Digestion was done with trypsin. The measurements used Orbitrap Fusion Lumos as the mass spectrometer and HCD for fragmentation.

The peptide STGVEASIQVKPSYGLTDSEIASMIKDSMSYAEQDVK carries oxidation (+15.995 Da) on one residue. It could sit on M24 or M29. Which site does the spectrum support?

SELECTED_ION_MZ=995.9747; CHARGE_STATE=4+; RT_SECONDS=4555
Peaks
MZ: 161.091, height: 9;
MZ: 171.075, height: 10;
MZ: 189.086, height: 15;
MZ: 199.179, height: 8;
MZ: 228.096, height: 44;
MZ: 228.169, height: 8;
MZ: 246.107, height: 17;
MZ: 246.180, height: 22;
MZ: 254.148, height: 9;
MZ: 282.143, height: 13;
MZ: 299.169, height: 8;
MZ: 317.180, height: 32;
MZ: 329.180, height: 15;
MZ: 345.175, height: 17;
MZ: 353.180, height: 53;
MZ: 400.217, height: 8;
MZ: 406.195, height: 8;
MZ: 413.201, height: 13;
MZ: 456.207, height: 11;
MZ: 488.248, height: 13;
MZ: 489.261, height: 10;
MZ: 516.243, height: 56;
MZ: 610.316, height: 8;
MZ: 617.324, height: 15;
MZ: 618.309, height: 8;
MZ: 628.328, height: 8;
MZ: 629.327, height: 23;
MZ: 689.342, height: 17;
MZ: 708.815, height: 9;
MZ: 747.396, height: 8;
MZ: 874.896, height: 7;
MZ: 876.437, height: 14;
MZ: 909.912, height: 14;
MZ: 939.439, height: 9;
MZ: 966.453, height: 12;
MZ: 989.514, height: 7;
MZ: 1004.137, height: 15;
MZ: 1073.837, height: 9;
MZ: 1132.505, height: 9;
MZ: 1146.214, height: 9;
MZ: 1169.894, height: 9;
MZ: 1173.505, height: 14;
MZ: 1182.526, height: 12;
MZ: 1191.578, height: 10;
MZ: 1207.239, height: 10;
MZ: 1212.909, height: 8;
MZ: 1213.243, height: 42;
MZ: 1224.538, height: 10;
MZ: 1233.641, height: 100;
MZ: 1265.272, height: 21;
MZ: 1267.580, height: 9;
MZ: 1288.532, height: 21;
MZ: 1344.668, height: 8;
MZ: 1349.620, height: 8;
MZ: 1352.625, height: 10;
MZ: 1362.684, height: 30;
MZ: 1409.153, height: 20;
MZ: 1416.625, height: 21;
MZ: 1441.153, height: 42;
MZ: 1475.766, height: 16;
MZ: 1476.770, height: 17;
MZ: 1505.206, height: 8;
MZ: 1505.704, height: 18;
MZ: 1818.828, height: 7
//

For y12^2+ at 708.815, y11 at 1288.532 and y12 at 1416.625, M29 gives a match and placement on M24 gives none. The answer is M29, corresponding to STGVEASIQVKPSYGLTDSEIASMIKDSM[Oxidation]SYAEQDVK.

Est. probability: 0.99
What each peak is:
246.18,y2
489.26,y4
618.31,y5
689.34,y6
939.44,y8
1173.51,y10
1288.53,y11
1416.63,y12
708.82,y12^2+
1818.83,y16
909.91,y16^2+
966.45,y17^2+
1182.53,y21^2+
1267.58,y23^2+
1441.15,y26^2+
1505.21,y27^2+
1146.21,y31^3+
1169.89,y32^3+
1212.91,y33^3+
189.09,b2
246.11,b3
345.18,b4
228.17,y2-H2O
1224.54,y11-CH4SO
1352.63,y12-CH4SO
1409.15,y26-CH4SO^2+
171.08,b2-H2O
228.10,b3-H2O
456.21,b5-H2O
161.09,a2
317.18,a4
329.18,int(SIQ)
400.22,int(ASIQ)
488.25,int(MIKD)
1505.70,y27^2+ isotope